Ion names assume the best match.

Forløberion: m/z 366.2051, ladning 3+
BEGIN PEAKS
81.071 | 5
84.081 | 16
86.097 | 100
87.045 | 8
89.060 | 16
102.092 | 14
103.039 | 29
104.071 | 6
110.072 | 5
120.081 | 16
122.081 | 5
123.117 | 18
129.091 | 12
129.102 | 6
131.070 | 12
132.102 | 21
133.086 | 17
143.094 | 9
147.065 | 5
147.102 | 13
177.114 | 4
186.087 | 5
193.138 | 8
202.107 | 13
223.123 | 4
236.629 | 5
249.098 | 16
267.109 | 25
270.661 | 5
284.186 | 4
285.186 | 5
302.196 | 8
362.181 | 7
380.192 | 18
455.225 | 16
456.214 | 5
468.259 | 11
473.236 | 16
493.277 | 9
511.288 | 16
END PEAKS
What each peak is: [(86.097, "immonium L/I"), (132.102, "y1"), (380.192, "internal IEH"), (511.288, "y4"), (84.081, "immonium K-NH3"), (473.236, "b4"), (455.225, "b4-H2O"), (493.277, "y4-H2O"), (362.181, "internal IEH-H2O"), (456.214, "b4-NH3"), (110.072, "immonium H")]
Best match: KENTIEHLL (90%)
Modified residues: none | Elemental formula: C48H81N13O16 | Matched intensity: 43% | Backbone bonds with an ion: 3 of 8 | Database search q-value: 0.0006 | Precursor neutral mass: 1095.593 Da | Residues whose order the peaks leave open: K1-T4, E6-L8

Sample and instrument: The sample comes from Homo sapiens. Experimental condition: strain: HMy2.C1R transfected with HLA-B*40:02; material: B lymphoblastoid cells; extract: HLA class I-bound peptides (W6/32 immunoaffinity, acid elution). The peptides under study were measured in the absence of a protease digestion step. Spectra were recorded on Q Exactive using HCD fragmentation.